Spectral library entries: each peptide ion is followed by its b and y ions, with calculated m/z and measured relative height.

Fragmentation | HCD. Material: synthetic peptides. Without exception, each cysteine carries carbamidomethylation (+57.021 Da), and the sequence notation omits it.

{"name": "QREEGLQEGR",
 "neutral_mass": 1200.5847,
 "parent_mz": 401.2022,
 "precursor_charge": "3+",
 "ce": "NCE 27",
 "MZ": [175.12,232.14,245.12,285.17,300.64,301.67,357.18,361.18,414.21,489.24,537.27,543.25,600.27,602.33,659.35,713.36,841.42],
 "height": [0.090,0.370,0.050,0.020,0.040,0.020,0.030,0.650,0.040,0.900,0.030,0.120,1.000,0.040,0.050,0.280,0.020],
 "ann": ["y1","y2","y4++","b2","b5++","y5++","b6++","y3","b3","y4","y9++","b4","b5","y5","y6","b6","b7"]}

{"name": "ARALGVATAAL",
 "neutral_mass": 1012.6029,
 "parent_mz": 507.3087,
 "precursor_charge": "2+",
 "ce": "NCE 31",
 "MZ": [132.10,203.14,274.18,284.68,320.20,370.72,375.22,406.24,412.27,441.76,446.26,469.29,568.36,639.39,740.44,811.48,882.52],
 "height": [0.556,0.704,0.062,0.037,0.123,0.346,0.074,0.161,0.049,0.037,0.012,0.062,0.296,0.420,0.531,1.000,0.519],
 "ann": ["y1","y2","y3","b6++","b7++","b8++","y4","b9++","b4","b10++","y5","b5","b6","b7","b8","b9","b10"]}

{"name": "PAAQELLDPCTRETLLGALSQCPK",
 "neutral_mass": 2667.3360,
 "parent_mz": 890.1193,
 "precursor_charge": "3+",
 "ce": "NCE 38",
 "MZ": [147.11,169.10,240.13,244.17,368.19,404.20,497.24,532.25,610.32,619.29,732.37,787.42,791.88,803.41,838.43,860.43,915.96,973.48,1030.02,1086.56,1187.65,1316.69],
 "height": [0.330,0.850,0.620,1.000,0.280,0.470,0.250,0.060,0.100,0.210,0.080,0.030,0.030,0.050,0.050,0.160,0.450,0.090,0.030,0.090,0.030,0.070],
 "ann": ["y1","b2","b3","y2","b4","y3","b5","y4","b6","y5","y6","y14++","b14++","y7","b8","y8","y16++","y17++","y18++","y19++","y11","y12"]}

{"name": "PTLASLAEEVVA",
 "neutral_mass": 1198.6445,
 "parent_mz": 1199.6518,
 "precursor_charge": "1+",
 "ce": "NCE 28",
 "MZ": [199.11,312.19,383.23,470.26,583.34,654.38,783.42,912.47,1011.54,1110.60],
 "height": [0.060,0.140,0.300,0.180,0.230,0.330,0.350,1.000,0.890,0.240],
 "ann": ["b2","b3","b4","b5","b6","b7","b8","b9","b10","b11"]}

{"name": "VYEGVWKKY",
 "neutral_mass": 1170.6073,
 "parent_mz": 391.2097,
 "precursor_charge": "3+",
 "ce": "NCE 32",
 "MZ": [182.08,263.14,310.18,312.68,362.21,390.72,438.27,449.20,455.25,536.78,624.35,723.42,780.44,909.48],
 "height": [0.620,0.060,1.000,0.100,0.040,0.180,0.680,0.100,0.160,0.160,0.580,0.060,0.540,0.340],
 "ann": ["y1","b2","y2","y4++","y5++","y6++","y3","b4","y7++","y8++","y4","y5","y6","y7"]}

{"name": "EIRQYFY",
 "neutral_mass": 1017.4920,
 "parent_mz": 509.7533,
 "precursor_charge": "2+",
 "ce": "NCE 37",
 "MZ": [182.08,329.15,399.24,527.29,690.36,776.37,837.43],
 "height": [1.000,0.125,0.167,0.375,0.583,0.083,0.167],
 "ann": ["y1","y2","b3","b4","b5","y5","b6"]}